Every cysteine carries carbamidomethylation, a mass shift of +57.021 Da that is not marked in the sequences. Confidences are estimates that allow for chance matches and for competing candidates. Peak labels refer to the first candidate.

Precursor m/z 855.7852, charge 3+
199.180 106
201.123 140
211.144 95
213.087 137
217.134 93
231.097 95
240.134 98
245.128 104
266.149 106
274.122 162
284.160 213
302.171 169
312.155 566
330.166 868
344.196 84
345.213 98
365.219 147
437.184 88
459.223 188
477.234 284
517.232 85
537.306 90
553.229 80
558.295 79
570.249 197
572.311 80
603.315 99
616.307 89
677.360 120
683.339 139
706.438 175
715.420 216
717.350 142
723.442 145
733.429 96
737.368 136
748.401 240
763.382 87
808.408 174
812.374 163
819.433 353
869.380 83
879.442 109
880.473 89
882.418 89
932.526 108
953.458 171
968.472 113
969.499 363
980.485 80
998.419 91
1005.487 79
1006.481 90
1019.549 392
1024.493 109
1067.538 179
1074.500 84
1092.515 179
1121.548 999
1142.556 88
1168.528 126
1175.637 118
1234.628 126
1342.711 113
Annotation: -
Proposed sequence: no reliable match
Measured neutral mass: 2564.334 Da

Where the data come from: The biological source of the sample is Schistosoma mansoni. Conditions of this sample: material: male posterior third (back end); time: adult, 45 days after mouse infection; sex: male. Cleaved with trypsin.